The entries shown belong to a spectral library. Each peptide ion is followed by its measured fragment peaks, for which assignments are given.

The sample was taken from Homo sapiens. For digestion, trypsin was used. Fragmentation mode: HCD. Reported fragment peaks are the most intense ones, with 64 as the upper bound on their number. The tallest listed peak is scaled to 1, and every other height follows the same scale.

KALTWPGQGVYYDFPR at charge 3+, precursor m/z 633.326
101.071 0.15 = immonium Q
102.055 0.06
104.053 0.09
110.072 0.11
120.081 0.29 = immonium F
129.102 0.54
130.065 0.20
130.086 0.06
136.076 1.00 = immonium Y
143.118 0.07
147.113 0.08
155.081 0.09 = PG internal
159.091 0.19 = immonium W
169.133 0.05
170.060 0.07
172.108 0.11
175.119 0.21 = y1
185.128 0.05 = AL internal
186.087 0.05 = GQ internal
201.123 0.06
226.117 0.06
235.144 0.07
255.145 0.22 = y2-NH3
269.161 0.08
272.172 0.18 = y2
283.141 0.20 = PGQ internal
299.138 0.16
313.223 0.08 = b3
340.161 0.11 = y5-H2O^2+
365.145 0.22
394.206 0.05
396.264 0.06 = b4-H2O
411.234 0.09
414.271 0.07 = b4
419.240 0.60 = y3
439.228 0.05 = PGQGV internal
440.263 0.07
442.160 0.06 = YYD internal
470.258 0.11 = b9^2+
477.242 0.10
478.229 0.12
504.255 0.09
534.267 0.39 = y4
537.314 0.14
560.355 0.08
576.310 0.07
577.300 0.09
582.341 0.11 = b5-H2O
600.351 0.35 = b5
605.305 0.20
657.369 0.06
689.394 0.13
697.328 0.54 = y5
754.426 0.08 = b7
788.466 0.12
849.461 0.05
860.393 0.95 = y6
882.482 0.06 = b8
921.498 0.07 = b9-H2O
922.488 0.06
939.504 0.30 = b9
959.462 0.07 = y7
1016.478 0.26 = y8
1038.572 0.12 = b10
Reliability: confident

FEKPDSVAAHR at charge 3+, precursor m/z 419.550
110.071 0.04 = immonium H
115.086 0.02
120.081 0.42 = immonium F
129.102 0.23
156.592 0.05 = y2^2+
159.112 0.04
175.118 0.19 = y1
185.091 0.02 = PD-CO internal
186.090 0.03
192.110 0.08 = y3^2+
209.102 0.02 = AH internal
213.086 0.04 = PD internal
227.629 0.15 = y4^2+
240.133 0.10
249.122 0.18 = a2
252.145 0.02
277.117 0.10 = b2
277.163 0.02 = y5^2+
280.138 0.02 = AAH internal
282.107 0.02 = PDS-H2O internal
295.150 0.03 = y2-NH3
300.117 0.07 = PDS internal
309.148 0.02 = b5^2+
312.176 0.18 = y2
320.678 0.01 = y6^2+
338.668 0.01
341.181 0.01 = KPD internal
343.659 0.06 = b6-H2O^2+
352.665 0.02 = b6^2+
366.187 0.03 = y3-NH3
370.686 0.02
379.196 0.07
379.693 0.04
381.176 0.02
383.214 0.37 = y3
388.202 0.12
399.185 0.02 = PDSV internal
410.202 0.06
417.714 0.02 = y8-H2O^2+
426.717 0.14 = y8^2+
428.212 0.08 = KPDS internal
437.223 0.04 = y4-NH3
454.250 1.00 = y4
474.236 0.01
481.275 0.01
481.758 0.02 = y9-H2O^2+
482.255 0.05 = y9-NH3^2+
490.766 0.12 = y9^2+
499.290 0.04
527.278 0.03
539.246 0.02
546.282 0.04 = y10-H2O^2+
553.319 0.09 = y5
555.287 0.01 = y10^2+
585.247 0.02
617.290 0.03 = b5
640.351 0.09 = y6
671.340 0.02
686.310 0.11 = b6-H2O
704.323 0.20 = b6
755.375 0.07 = y7
803.387 0.06 = b7
852.427 0.17 = y8
874.427 0.01 = b8
Reliability: confident

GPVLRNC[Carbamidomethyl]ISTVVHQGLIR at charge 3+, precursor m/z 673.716
143.118 0.12 = GL-CO internal
147.113 0.09
155.081 0.09 = b2
157.134 0.14
171.114 0.09 = GL internal
173.129 0.12 = IS-CO internal
175.119 0.22 = y1
185.129 0.14
185.165 0.09
197.129 0.09 = PV internal
201.124 0.10 = IS internal
254.150 0.16 = b3
282.144 0.11
362.217 0.40 = y6^2+
411.749 0.14 = y7^2+
429.211 0.14
441.753 0.19
458.308 0.33 = y4
499.339 0.16
531.781 0.11
540.784 0.12 = b10-H2O^2+
560.774 0.10
585.321 0.09
586.371 0.50 = y5
590.320 0.09 = b11-H2O^2+
656.414 0.33
661.702 0.13
662.379 0.10
668.045 0.14 = parent-NH3^3+
668.380 0.23 = parent-NH3^3+ 13C
701.849 0.10
702.355 0.19
717.391 0.13 = b13^2+
723.429 1.00 = y6
735.398 0.09
758.399 0.09
762.925 0.11
763.417 0.09
768.399 0.16
781.920 0.10
788.426 0.14
797.411 0.16 = b7
802.420 0.13
822.494 0.68 = y7
835.437 0.09
867.966 0.10
883.494 0.13 = y15^2+
887.499 0.13
910.493 0.12 = b8
921.567 0.20 = y8
932.460 0.09
935.506 0.18
954.542 0.28
975.538 0.16
988.537 0.09
1022.617 0.15 = y9
1080.565 0.14 = b10-H2O
1098.573 0.20 = b10
1109.643 0.27 = y10
1169.644 0.14 = a11
1174.604 0.09
1197.643 0.27 = b11
1268.721 0.11 = a12
1296.714 0.28 = b12
Reliability: confident

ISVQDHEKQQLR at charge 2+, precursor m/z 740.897
101.071 0.19 = immonium Q
110.072 0.20 = immonium H
129.102 0.47
130.086 0.07
136.076 0.40
147.059 0.06
147.113 0.19
150.055 0.07
157.134 0.07
167.055 0.07
173.129 0.15 = a2
175.119 0.63 = y1
183.112 0.06 = b2-H2O
185.092 0.07
187.109 0.07 = SV internal
195.077 0.13
201.123 0.47 = b2
213.087 0.15
228.135 0.13 = VQ internal
244.093 0.17 = QD internal
249.160 0.07
267.110 0.06 = HE internal
282.181 0.29 = b3-H2O
288.203 0.13 = y2
299.063 0.26
315.165 0.07 = SVQ internal
317.218 0.06
343.161 0.17 = VQD internal
359.027 0.14
416.261 0.29 = y3
469.762 0.49 = y7^2+
527.276 0.25 = y8^2+
543.280 0.07 = b5
544.322 0.35 = y4
582.302 0.28 = y9-H2O^2+
582.793 0.44 = y9-NH3^2+
591.305 0.31 = y9^2+
631.826 0.06 = y10-H2O^2+
632.329 0.07 = y10-NH3^2+
640.839 0.76 = y10^2+
652.340 0.11 = a6
666.831 0.06
667.343 0.06
672.416 0.65 = y5
675.351 0.12 = y11-H2O^2+
675.844 0.22 = y11-NH3^2+
680.334 0.14 = b6
684.353 1.00 = y11^2+
708.369 0.06
723.378 0.06
731.392 0.07
731.892 0.78 = parent-H2O^2+
749.349 0.06
801.455 0.64 = y6
809.380 0.16 = b7
814.394 0.08
937.470 0.06 = b8
938.519 0.96 = y7
1053.539 0.78 = y8
1164.577 0.08 = y9-NH3
1181.609 0.40 = y9
1182.598 0.15
1193.581 0.06 = b10
1280.657 0.07 = y10
Reliability: confident